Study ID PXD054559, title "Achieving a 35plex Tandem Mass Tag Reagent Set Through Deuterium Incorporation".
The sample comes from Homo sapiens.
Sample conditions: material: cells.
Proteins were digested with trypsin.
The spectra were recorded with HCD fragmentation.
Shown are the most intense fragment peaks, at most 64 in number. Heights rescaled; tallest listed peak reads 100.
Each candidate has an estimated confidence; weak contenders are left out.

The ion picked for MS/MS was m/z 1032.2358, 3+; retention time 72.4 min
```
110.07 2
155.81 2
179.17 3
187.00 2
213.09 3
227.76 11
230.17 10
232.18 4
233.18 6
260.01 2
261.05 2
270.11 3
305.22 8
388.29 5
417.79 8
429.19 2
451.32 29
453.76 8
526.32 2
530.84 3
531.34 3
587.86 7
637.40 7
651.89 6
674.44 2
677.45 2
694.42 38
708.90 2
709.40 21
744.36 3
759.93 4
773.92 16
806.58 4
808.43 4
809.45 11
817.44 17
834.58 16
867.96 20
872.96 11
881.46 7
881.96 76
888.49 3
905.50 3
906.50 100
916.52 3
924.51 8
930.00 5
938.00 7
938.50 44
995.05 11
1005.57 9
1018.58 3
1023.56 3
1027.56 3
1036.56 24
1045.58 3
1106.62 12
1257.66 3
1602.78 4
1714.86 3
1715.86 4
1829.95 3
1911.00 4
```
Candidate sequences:
  (tmtpro)-PK(tmtpro)PENQDESELLTVPDGWK(tmtpro)	near certain
PTMs: a TMTpro tag on the N-terminus, a TMTpro tag on K2 and a TMTpro tag on K19
Elemental formula: C120[13C]21H223N27[15N]6O43
Calculated mass: 3093.6804 Da
Precursor error: +1.7 ppm
Intensity explained: 78%
Cleavages seen: 16 of 18
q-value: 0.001
Protein match: KRR1 small subunit processome component homolog (KRR1, Q13601)
Neutral mass: 3093.686 Da
Order not shown by the fragments: P1-K2, P3-E4
Interpreted peaks: 906.50: y5, 881.96: b10^2, 938.50: b11^2, 694.42: y3, 451.32: y1, 1036.56: b13-H2O^2, 709.40: b7^2, 817.44: b9^2, 834.58: b2, 773.92: b8^2, 1106.62: y7, 809.45: y4, 872.96: b10-H2O^2, 995.05: b12^2, 1005.57: y6, 305.22: intact tag, 453.76: y5^2, 417.79: b2^2, 587.86: b5^2, 637.40: y2, 651.89: b6^2, 930.00: b11-NH3^2, 806.58: a2, 808.43: b9-H2O^2, 531.34: b4^2 M+1, 270.11: internal-PDG, 213.09: internal-PD, 1045.58: b13^2, 888.49: y5-H2O, 530.84: b4^2